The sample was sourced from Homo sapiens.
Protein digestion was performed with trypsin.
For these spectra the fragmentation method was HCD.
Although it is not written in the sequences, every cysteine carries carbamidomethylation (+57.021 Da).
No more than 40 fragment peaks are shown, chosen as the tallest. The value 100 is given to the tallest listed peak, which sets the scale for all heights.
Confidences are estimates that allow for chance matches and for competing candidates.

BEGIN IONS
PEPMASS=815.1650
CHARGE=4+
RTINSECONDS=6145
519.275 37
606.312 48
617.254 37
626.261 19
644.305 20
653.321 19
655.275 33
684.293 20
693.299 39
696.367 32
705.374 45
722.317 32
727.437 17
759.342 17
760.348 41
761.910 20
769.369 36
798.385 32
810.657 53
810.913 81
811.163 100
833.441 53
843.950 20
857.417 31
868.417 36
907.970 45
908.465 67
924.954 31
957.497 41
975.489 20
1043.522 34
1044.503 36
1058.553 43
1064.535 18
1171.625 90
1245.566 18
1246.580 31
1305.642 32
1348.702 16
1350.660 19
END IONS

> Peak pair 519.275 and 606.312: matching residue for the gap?
Delta = 87.037; match: serine (S) (residue mass 87.032).

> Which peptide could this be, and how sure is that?
(+43.01)-VTREDITSLLHTIYEVVDSSVNHSPTSSK
Reliability: 0.99

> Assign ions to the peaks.
y5+ = 519.28, y6+ = 606.31, b5+ = 644.31, b12-H2O++ = 696.37, b12++ = 705.37, b13++ = 761.91, precursor-H2O++++ = 810.66, precursor-NH3++++ = 810.91, precursor-NH3++++ isotope = 811.16, y8+ = 857.42, y16++ = 868.42, b15++ = 907.97, b15++ isotope = 908.47, y17++ = 924.95, b16++ = 957.50, y18++ = 975.49, y10+ = 1043.52, b9+ = 1058.55, b18++ = 1064.54, b10+ = 1171.63, y12+ = 1245.57

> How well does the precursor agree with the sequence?
Calculation gives m/z 815.1626, hence an error of +3.0 ppm.

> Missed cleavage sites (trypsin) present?
1 found, after R3.

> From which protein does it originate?
Protein naked cuticle homolog 1 (NKD1, Q969G9), residues 151 to 179.

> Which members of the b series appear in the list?
b5, b9, b10, b12, b13, b15, b16 and b18.